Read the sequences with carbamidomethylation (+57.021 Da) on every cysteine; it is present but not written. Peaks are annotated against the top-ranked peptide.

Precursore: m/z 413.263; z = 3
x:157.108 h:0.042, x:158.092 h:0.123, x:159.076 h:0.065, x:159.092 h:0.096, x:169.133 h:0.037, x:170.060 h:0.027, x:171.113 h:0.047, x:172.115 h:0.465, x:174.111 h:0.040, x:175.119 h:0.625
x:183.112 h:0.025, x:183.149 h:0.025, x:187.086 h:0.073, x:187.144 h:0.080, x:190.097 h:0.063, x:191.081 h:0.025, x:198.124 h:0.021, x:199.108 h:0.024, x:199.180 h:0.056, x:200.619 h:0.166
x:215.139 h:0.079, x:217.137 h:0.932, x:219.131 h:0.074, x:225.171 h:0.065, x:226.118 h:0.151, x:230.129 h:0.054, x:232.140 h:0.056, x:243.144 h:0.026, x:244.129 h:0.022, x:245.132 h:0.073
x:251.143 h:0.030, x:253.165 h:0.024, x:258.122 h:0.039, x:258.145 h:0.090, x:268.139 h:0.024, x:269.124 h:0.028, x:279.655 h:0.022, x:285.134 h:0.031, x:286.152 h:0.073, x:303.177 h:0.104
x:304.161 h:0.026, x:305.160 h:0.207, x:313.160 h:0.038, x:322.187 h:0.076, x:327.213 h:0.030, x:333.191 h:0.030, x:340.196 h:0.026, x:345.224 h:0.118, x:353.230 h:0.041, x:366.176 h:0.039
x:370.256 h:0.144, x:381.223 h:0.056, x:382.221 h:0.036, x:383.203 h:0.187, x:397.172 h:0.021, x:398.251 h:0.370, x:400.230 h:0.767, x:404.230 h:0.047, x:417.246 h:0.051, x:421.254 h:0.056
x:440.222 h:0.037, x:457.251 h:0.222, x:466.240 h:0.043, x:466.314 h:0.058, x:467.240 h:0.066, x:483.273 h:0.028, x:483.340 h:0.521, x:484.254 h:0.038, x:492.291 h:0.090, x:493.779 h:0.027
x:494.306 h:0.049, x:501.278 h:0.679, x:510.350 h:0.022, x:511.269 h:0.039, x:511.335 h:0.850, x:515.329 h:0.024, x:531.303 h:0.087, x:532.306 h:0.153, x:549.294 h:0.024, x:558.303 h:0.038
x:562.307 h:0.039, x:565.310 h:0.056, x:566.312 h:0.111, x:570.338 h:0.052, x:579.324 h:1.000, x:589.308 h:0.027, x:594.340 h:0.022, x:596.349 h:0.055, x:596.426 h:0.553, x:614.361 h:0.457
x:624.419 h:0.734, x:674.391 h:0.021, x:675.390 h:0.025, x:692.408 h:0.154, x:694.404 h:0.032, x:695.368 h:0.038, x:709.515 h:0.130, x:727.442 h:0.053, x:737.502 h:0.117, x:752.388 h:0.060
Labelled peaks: 175.12 -> y1 +R; 303.18 -> y2 +Q; 400.23 -> y3 +P; 200.62 -> y3++; 501.28 -> y4 +T; 251.14 -> y4++; 614.36 -> y5 +I; 727.44 -> y6 +L; 327.21 -> b3 +RIG; 398.25 -> b4 +A; 511.34 -> b5 +L; 624.42 -> b6 +L; 737.50 -> b7 +I; 157.11 -> y1-H2O; 158.09 -> y1-NH3; 286.15 -> y2-NH3; 382.22 -> y3-H2O; 383.20 -> y3-NH3; 484.25 -> y4-NH3; 596.35 -> y5-H2O; 253.17 -> b2-NH3; 381.22 -> b4-NH3; 494.31 -> b5-NH3; 370.26 -> a4; 483.34 -> a5; 596.43 -> a6; 171.11 -> int(IG); 187.14 -> int(IT-CO); 198.12 -> int(PQ-CO); 199.11 -> int(TP); 215.14 -> int(IT); 226.12 -> int(PQ)
Match: RIGALLITPQR (near certain, 99%)
PTMs: none
Elemental formula: C55H100N18O14
Theoretical neutral mass: 1236.7666 Da
Matched intensity: 55%
Bond coverage: 8 of 10
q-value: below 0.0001
Protein's organism: Ruegeria pomeroyi
Precursor neutral mass: 1236.767 Da
Residues the ladder does not order: R1-G3

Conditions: Species in the dataset: Alteromonas macleodii and Ruegeria pomeroyi DSS-3. Sample details: strain: DSS-3; material: cells; medium: glucose + acetate. Protease for the digest: trypsin. Tandem mass spectra were obtained on Orbitrap Fusion.